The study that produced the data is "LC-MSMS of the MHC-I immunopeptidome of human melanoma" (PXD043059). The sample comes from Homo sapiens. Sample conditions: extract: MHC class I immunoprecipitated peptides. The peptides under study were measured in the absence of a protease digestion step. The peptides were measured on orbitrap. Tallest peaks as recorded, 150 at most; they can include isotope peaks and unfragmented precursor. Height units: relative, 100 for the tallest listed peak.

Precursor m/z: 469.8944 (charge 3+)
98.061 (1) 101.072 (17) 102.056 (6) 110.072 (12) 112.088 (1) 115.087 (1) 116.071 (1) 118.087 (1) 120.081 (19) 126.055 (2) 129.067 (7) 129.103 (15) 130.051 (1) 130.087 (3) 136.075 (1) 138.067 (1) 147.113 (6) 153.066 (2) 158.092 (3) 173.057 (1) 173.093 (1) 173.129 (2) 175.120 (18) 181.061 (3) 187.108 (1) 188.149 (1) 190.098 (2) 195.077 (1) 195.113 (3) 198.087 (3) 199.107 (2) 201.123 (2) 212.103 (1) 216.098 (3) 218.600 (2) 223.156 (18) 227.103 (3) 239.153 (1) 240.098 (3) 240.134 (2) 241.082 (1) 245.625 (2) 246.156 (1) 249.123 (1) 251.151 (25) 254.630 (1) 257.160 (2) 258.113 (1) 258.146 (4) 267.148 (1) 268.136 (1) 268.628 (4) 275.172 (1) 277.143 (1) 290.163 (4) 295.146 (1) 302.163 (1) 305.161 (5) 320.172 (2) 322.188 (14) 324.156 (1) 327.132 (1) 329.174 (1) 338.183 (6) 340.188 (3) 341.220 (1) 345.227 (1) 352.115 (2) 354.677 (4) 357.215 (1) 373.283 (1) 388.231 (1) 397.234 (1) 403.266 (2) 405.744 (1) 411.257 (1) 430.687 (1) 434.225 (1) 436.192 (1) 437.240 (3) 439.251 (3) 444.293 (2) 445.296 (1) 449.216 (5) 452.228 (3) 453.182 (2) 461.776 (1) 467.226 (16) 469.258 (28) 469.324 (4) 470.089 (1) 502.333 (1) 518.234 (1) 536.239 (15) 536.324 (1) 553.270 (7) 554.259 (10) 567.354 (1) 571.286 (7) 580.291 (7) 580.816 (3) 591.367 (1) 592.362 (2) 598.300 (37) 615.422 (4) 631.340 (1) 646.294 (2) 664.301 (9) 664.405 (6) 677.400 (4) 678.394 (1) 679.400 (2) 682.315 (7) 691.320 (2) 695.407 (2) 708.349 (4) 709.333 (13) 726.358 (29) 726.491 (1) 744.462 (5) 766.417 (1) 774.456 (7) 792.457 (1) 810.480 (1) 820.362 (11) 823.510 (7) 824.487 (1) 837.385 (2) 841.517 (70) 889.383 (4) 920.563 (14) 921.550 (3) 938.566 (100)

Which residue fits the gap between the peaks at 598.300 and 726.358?
Here the gap is 128.058, a match for glutamine (Q) with its residue mass of 128.059.

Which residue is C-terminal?
Arginine (R)

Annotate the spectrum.
175.12	y1
322.19	y2
598.30	y4
726.36	y5
251.15	b2
338.18	b3
467.23	b4
554.26	b5
682.32	b6
158.09	y1-NH3
305.16	y2-NH3
452.23	y3-NH3
580.29	y4-H2O
708.35	y5-H2O
709.33	y5-NH3
354.68	y5-H2O++
837.39	y6-NH3
320.17	b3-H2O
449.22	b4-H2O
268.63	b5-H2O++
664.30	b6-H2O
223.16	a2
173.13	int(IS-CO)
198.09	int(SQ-H2O)
201.12	int(IS)
216.10	int(SQ)
267.15	int(FF-CO)
295.15	int(FF)
101.07	imm(Q)
102.06	imm(E)
110.07	imm(H)
112.09	imm(R-NH3)
120.08	imm(F)

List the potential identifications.
HISESQQEFFR (prob. 0.99)

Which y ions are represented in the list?
y1, y2, y4 and y5.

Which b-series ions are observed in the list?
b2, b3, b4, b5 and b6.

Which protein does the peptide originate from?
Uncharacterized protein C1orf21 (C1orf21, Q9H246), residues 91 to 101.